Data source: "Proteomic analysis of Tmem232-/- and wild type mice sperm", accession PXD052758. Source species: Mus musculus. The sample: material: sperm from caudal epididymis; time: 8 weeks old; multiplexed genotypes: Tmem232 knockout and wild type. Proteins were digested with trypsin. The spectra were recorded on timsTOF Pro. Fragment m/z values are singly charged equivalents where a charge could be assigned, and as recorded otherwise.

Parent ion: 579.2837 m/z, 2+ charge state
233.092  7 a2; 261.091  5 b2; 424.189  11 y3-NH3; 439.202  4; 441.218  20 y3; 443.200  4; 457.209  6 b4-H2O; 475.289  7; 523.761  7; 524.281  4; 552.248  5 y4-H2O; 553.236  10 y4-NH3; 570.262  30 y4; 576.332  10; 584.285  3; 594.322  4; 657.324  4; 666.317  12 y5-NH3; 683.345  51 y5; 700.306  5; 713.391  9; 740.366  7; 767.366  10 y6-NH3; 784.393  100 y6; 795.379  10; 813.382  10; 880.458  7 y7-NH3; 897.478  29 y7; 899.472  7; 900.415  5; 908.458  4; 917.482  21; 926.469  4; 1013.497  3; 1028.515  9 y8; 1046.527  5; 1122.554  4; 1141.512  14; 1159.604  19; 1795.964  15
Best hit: EMITLEHER
Certainty: 99%
PTMs: none
Monoisotopic mass: 1156.5547 Da
Mass error: -1.6 ppm
Intensity explained: 62%
Cleavages seen: 6 of 8
Taxon: Mus musculus
Observed mass: 1156.553 Da
Residues whose order the peaks leave open: H7-R9